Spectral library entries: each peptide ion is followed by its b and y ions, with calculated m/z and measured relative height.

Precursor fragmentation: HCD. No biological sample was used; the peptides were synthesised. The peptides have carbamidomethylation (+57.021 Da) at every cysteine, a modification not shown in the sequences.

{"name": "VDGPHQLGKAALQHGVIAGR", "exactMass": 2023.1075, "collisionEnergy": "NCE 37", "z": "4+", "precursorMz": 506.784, "mzs": [175.119, 215.103, 232.140, 303.178, 355.209, 416.262, 511.299, 515.330, 546.817, 552.653, 572.352, 604.011, 639.375, 642.354, 695.917, 709.410, 759.947, 837.469, 950.553, 1021.590], "intensities": [18, 11, 8, 20, 50, 44, 10, 29, 16, 15, 100, 24, 13, 23, 14, 62, 11, 20, 8, 9], "assignment": ["y1", "b2", "y2", "y3", "y7^2+", "y4", "y10^2+", "y5", "y11^2+", "y16^3+", "y6", "y18^3+", "y13^2+", "y19^3+", "y14^2+", "y7", "y15^2+", "y8", "y9", "y10"]}

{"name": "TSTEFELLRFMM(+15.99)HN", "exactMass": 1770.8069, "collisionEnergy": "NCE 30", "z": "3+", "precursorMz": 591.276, "mzs": [133.061, 189.087, 270.120, 417.155, 482.728, 539.270, 539.282, 603.792, 677.326, 678.337, 741.847, 792.371, 835.887], "intensities": [30, 38, 26, 12, 10, 24, 24, 17, 78, 15, 48, 100, 40], "assignment": ["y1", "b2", "y2", "y3", "y7^2+", "y8^2+", "b9^2+", "y9^2+", "y10^2+", "b11^2+", "y11^2+", "y12^2+", "y13^2+"]}

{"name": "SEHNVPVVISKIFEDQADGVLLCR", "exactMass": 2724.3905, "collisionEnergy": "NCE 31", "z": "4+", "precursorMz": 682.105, "mzs": [175.119, 217.082, 281.163, 332.656, 335.150, 382.190, 431.725, 448.234, 468.184, 488.267, 531.783, 561.318, 567.252, 660.386, 664.305, 717.408, 722.367, 763.373, 790.428, 832.427, 832.435, 847.941, 862.442, 903.472, 911.970, 975.526, 1033.513], "intensities": [25, 3, 7, 5, 20, 3, 5, 49, 15, 2, 2, 100, 68, 14, 4, 33, 4, 23, 6, 31, 31, 8, 23, 11, 4, 11, 7], "assignment": ["y1", "b2", "y4^2+", "b6^2+", "y2", "b7^2+", "b8^2+", "y3", "b4", "b9^2+", "b10^2+", "y4", "b5", "y5", "b6", "y6", "b20^3+", "b7", "b14^2+", "y14^2+", "y7", "b15^2+", "b8", "y8", "b16^2+", "b9", "b19^2+"]}

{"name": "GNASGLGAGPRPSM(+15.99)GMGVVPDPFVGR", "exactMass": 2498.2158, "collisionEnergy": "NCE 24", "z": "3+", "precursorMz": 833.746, "mzs": [172.072, 175.119, 232.140, 243.109, 330.141, 387.162, 394.208, 443.743, 500.246, 557.268, 575.330, 628.305, 685.326, 690.357, 729.335, 757.846, 782.379, 787.410, 807.380, 856.914, 886.478, 907.956, 936.466, 938.480, 971.985, 1000.496, 1085.548, 1129.064], "intensities": [22, 9, 38, 18, 8, 4, 18, 12, 14, 6, 77, 7, 6, 8, 7, 7, 6, 100, 32, 17, 43, 13, 28, 10, 15, 34, 12, 9], "assignment": ["b2", "y1", "y2", "b3", "b4", "b5", "y7^2+", "y8^2+", "b6", "b7", "y5", "b8", "b9", "y6", "b16^2+", "b17^2+", "b10", "y7", "b18^2+", "b19^2+", "y8", "y17^2+", "y18^2+", "b11", "y19^2+", "y20^2+", "y22^2+", "y23^2+"]}

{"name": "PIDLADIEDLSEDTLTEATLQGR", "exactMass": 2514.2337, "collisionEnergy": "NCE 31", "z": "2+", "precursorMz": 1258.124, "mzs": [175.119, 211.144, 232.140, 326.171, 360.199, 439.255, 473.283, 510.292, 574.331, 625.319, 645.368, 738.403, 774.410, 867.446, 875.458, 982.473, 988.542, 1089.590, 1095.542, 1095.557, 1182.589, 1204.617, 1333.659, 1420.691, 1533.776, 1648.802, 1777.845, 1890.929], "intensities": [9, 22, 27, 100, 26, 44, 16, 35, 30, 98, 29, 27, 19, 18, 33, 32, 17, 27, 12, 12, 4, 18, 28, 65, 29, 28, 29, 6], "assignment": ["y1", "b2", "y2", "b3", "y3", "b4", "y4", "b5", "y5", "b6", "y6", "b7", "y7", "b8", "y8", "b9", "y9", "y10", "y20^2+", "b10", "b11", "y11", "y12", "y13", "y14", "y15", "y16", "y17"]}

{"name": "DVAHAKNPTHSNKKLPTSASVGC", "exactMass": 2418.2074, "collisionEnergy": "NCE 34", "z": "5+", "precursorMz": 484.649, "mzs": [179.048, 212.103, 215.103, 236.070, 286.140, 335.138, 368.690, 417.217, 423.199, 450.234, 467.741, 494.236, 510.263, 510.271, 536.270, 547.966, 574.311, 579.786, 580.316, 613.999, 622.331, 631.332, 636.808, 643.010, 666.346, 666.689, 695.699, 736.374, 821.445, 934.474], "intensities": [100, 1, 10, 36, 3, 1, 1, 1, 6, 1, 2, 4, 1, 1, 5, 2, 1, 1, 2, 1, 2, 2, 1, 3, 1, 7, 10, 2, 1, 1], "assignment": ["y1", "b4^2+", "b2", "y2", "b3", "y3", "b7^2+", "b8^2+", "b4", "y13^3+", "b9^2+", "b5", "y10^2+", "b14^3+", "b10^2+", "b15^3+", "y11^2+", "b11^2+", "b16^3+", "b17^3+", "b6", "y12^2+", "b12^2+", "b18^3+", "y19^3+", "b19^3+", "b20^3+", "b7", "b15^2+", "b9"]}

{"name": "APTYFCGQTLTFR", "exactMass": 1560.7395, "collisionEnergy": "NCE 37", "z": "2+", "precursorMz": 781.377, "mzs": [169.097, 175.119, 270.145, 322.187, 423.235, 433.208, 491.742, 536.319, 565.277, 580.277, 637.367, 745.858, 765.425, 822.447, 982.477, 1129.546, 1139.519, 1292.609, 1393.657, 1490.710], "intensities": [53, 30, 40, 12, 20, 9, 2, 14, 1, 2, 19, 1, 9, 62, 100, 90, 1, 46, 36, 1], "assignment": ["b2", "y1", "b3", "y2", "y3", "b4", "y8^2+", "y4", "y9^2+", "b5", "y5", "y12^2+", "y6", "y7", "y8", "y9", "b10", "y10", "y11", "y12"]}

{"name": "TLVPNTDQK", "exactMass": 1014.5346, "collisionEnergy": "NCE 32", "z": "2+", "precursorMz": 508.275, "mzs": [147.113, 215.139, 275.171, 314.207, 351.674, 401.209, 491.246, 702.342, 801.410], "intensities": [33, 100, 11, 6, 12, 5, 7, 97, 24], "assignment": ["y1", "b2", "y2", "b3", "y6^2+", "y7^2+", "y4", "y6", "y7"]}